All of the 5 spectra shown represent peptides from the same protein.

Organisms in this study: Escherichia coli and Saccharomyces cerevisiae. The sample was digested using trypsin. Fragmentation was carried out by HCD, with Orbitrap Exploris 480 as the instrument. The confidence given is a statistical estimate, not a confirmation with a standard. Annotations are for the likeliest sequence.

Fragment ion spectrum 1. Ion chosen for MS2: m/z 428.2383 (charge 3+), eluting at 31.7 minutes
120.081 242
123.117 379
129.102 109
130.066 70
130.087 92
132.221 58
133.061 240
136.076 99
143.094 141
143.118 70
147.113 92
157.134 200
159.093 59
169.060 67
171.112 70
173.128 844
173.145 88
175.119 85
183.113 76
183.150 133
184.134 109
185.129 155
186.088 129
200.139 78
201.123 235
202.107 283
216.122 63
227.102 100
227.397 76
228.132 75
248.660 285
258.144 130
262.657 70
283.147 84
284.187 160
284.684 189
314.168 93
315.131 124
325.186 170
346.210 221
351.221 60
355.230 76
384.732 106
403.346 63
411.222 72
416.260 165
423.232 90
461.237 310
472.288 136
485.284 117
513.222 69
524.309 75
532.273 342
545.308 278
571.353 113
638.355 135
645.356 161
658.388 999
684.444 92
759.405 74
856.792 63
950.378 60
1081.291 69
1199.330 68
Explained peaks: y1 = 147.11; y3 = 346.21; y4 = 461.24; y5 = 532.27; y6 = 645.36; y7 = 759.41; b2 = 185.13; b3 = 314.17; b4 = 411.22; b5 = 524.31; b6 = 638.36; y1-H2O = 129.10; y1-NH3 = 130.09; y2-NH3 = 258.14; a2 = 157.13; DAQ internal = 315.13; PIN internal = 325.19
First choice: LAEPINLADAQK (very strong)

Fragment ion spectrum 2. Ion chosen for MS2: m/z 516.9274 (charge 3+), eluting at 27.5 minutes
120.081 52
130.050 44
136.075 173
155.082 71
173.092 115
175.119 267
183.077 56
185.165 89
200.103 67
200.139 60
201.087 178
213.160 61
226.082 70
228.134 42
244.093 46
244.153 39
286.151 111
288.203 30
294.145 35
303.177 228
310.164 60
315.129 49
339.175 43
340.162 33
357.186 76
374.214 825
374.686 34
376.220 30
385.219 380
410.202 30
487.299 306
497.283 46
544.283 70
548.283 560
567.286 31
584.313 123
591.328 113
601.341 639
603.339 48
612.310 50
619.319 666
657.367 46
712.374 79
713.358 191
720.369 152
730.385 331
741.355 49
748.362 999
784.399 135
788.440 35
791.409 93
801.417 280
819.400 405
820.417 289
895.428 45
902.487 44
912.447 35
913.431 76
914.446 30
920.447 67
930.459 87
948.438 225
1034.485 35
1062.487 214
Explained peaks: y1 = 175.12; y2 = 303.18; y3 = 374.21; y4 = 487.30; y4 2+ = 244.15; y5 = 601.34; y6 = 730.39; y7 = 801.42; y8 = 930.46; b3 = 385.22; b4 = 548.28; b5 = 619.32; b5 2+ = 310.16; b6 = 748.36; b6 2+ = 374.69; b7 = 819.40; b7 2+ = 410.20; b8 = 948.44; b9 = 1062.49; y2-NH3 = 286.15; y3-NH3 = 357.19; y5-NH3 = 584.31; y6-H2O = 712.37; y6-NH3 = 713.36; y7-NH3 = 784.40; y8-H2O = 912.45; y8-NH3 = 913.43; a5 = 591.33; a6 = 720.37; a7 = 791.41; a8 = 920.45; a9 = 1034.49; AE-CO internal = 173.09; AE-H2O internal = 183.08; AQ internal = 200.10; NL-CO internal = 200.14; AE internal = 201.09; EN-H2O internal = 226.08; NL internal = 228.13; EN internal = 244.09; AEN internal = 315.13; immonium Y = 136.08
First choice: RIDYAEAENLAQR (strong)

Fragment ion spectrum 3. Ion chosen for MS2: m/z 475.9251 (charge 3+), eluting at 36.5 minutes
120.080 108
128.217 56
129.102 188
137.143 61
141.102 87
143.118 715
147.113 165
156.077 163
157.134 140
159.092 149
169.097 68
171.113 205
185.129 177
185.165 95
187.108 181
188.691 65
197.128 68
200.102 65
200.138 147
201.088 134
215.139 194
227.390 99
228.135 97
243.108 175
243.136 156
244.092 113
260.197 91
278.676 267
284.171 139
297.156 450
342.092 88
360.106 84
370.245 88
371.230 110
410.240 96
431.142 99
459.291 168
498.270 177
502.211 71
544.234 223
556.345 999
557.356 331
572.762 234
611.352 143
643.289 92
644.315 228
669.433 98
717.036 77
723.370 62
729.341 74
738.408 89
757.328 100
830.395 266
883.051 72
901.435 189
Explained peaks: y1 = 147.11; y2 = 260.20; y4 = 459.29; y5 = 556.35; y5 2+ = 278.68; y6 = 669.43; b2 = 185.13; b5 = 544.23; b6 = 643.29; b7 = 757.33; y1-H2O = 129.10; y3-H2O = 370.25; y3-NH3 = 371.23; a2 = 157.13; a7 = 729.34; PAQ internal = 297.16; EDD-H2O internal = 342.09; EDD internal = 360.11; LPAQ internal = 410.24; AEDD internal = 431.14
First choice: LAEDDVNLPAQLK (very strong)

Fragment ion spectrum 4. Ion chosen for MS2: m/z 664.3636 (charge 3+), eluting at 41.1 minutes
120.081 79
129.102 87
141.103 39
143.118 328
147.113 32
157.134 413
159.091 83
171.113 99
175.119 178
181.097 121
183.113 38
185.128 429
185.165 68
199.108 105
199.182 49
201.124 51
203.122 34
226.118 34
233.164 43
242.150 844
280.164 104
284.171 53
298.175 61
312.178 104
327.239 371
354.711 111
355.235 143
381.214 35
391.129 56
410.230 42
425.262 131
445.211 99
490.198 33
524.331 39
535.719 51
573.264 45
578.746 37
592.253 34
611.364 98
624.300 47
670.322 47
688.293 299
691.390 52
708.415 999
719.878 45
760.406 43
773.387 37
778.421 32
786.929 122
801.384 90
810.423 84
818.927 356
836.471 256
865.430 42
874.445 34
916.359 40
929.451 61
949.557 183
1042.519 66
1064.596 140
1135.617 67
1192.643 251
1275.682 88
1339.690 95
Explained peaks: y1 = 175.12; y2 = 312.18; y3 = 425.26; y4 = 524.33; y5 = 611.36; y6 = 708.42; y6 2+ = 354.71; y7 = 836.47; y8 = 949.56; y10 = 1135.62; y11 = 1192.64; y12 = 1339.69; y13 2+ = 719.88; y15 2+ = 818.93; b2 = 185.13; b3 = 242.15; b4 = 355.24; b11 = 1042.52; y6-NH3 = 691.39; y7-NH3 2+ = 410.23; y12-CH4SO = 1275.68; y15-CH4SO 2+ = 786.93; a2 = 157.13; a4 = 327.24; LG-CO internal = 143.12; LG internal = 171.11; PT-H2O internal = 181.10; TV-H2O internal = 183.11; PT internal = 199.11; TV internal = 201.12; QP internal = 226.12; PTV-H2O internal = 280.16; PTV internal = 298.18; M(ox)GAD internal = 391.13; PTVM(ox) internal = 445.21
First choice: ALGIPTVM(ox)GADIQPSVLHR (very strong)

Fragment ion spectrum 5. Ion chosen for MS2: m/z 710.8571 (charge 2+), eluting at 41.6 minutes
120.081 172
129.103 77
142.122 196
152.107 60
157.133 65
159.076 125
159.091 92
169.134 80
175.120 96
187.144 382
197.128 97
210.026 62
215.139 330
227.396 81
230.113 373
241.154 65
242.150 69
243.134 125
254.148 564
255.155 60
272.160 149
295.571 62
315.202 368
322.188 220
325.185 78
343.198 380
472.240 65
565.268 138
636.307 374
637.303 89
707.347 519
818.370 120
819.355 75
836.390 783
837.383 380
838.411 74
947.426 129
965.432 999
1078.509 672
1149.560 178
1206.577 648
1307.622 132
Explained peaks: y1 = 175.12; y2 = 322.19; y4 = 565.27; y5 = 636.31; y6 = 707.35; y7 = 836.39; y8 = 965.43; y9 = 1078.51; y10 = 1149.56; y11 = 1206.58; y12 = 1307.62; b2 = 215.14; b3 = 272.16; b4 = 343.20; y7-NH3 = 819.36; y8-H2O = 947.43; b2-H2O = 197.13; b3-H2O = 254.15; b4-H2O = 325.19; a2 = 187.14; a4 = 315.20; TG internal = 159.08; TGA internal = 230.11; GAL internal = 242.15; LE internal = 243.13; immonium F = 120.08
First choice: LTGALEEAANEFR (very strong)

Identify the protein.
Phosphoenolpyruvate-dependent phosphotransferase system (ptsP, P37177, Escherichia coli).

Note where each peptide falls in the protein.
LAEPINLADAQK (81-92), LTGALEEAANEFR (212-224), ALGIPTVMGADIQPSVLHR (363-381), LAEDDVNLPAQLK (418-430), RIDYAEAENLAQR (705-717).

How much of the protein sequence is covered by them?
Together they cover 70 out of 748 residues (9%).